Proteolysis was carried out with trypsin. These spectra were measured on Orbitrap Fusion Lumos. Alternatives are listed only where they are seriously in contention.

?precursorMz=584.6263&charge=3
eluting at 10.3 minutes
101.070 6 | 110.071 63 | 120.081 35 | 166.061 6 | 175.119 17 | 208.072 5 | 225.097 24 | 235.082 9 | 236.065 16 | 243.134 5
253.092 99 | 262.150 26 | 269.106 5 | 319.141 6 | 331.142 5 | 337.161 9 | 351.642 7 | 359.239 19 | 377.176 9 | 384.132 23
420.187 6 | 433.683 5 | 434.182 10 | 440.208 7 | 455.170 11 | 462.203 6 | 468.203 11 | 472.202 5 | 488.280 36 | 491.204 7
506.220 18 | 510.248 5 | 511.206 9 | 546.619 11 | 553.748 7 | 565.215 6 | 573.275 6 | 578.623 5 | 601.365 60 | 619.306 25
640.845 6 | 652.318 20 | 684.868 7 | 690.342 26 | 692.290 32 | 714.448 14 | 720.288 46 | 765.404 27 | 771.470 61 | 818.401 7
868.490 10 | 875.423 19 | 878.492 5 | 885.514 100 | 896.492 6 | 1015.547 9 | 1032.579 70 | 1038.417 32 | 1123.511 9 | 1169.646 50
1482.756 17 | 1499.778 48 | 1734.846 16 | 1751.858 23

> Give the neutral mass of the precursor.
Neutral mass: 1750.857 Da; formula: (m/z − 1.00728) × 3.

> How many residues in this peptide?
15 residues long.

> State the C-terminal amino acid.
Arginine, symbol R.

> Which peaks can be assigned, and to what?
- 175.119: y1
- 359.239: y3
- 488.280: y4
- 601.365: y5
- 714.448: y6
- 771.470: y7
- 885.514: y8
- 1032.579: y9
- 1169.646: y10
- 684.868: y12(2+)
- 1499.778: y13
- 253.092: b2
- 384.132: b3
- 455.170: b4
- 720.288: b6
- 434.182: b7(2+)
- 491.204: b8(2+)
- 1038.417: b9
- 868.490: y8-NH3
- 1015.547: y9-NH3
- 640.845: y11-NH3(2+)
- 1482.756: y13-NH3
- 235.082: b2-H2O
- 565.215: b5-H2O
- 351.642: b6-H2O(2+)
- 511.206: b9-NH3(2+)
- 225.097: a2
- 692.290: a6
- 578.623: parent-H2O(3+)
- 1751.858: parent
- 243.134: LE internal
- 269.106: HM internal
- 319.141: FNG internal
- 331.142: MAQ internal
- 337.161: AQH internal
- 468.203: HMAQ internal
- 101.070: immonium Q
- 110.071: immonium H
- 120.081: immonium F

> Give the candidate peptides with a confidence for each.
DHMAQHFNGLLEIAR
Confidence: 99%

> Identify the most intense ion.
m/z 885.514 is identified as y8, representing the last 8 residues (NGLLEIAR), charge 1+.

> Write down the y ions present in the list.
y1, y3, y4, y5, y6, y7, y8, y9, y10, y12 and y13.

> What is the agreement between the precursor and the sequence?
The calculated value is m/z 584.6264, and the resulting error is -0.1 ppm.

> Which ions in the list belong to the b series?
b2, b3, b4, b6, b7, b8 and b9.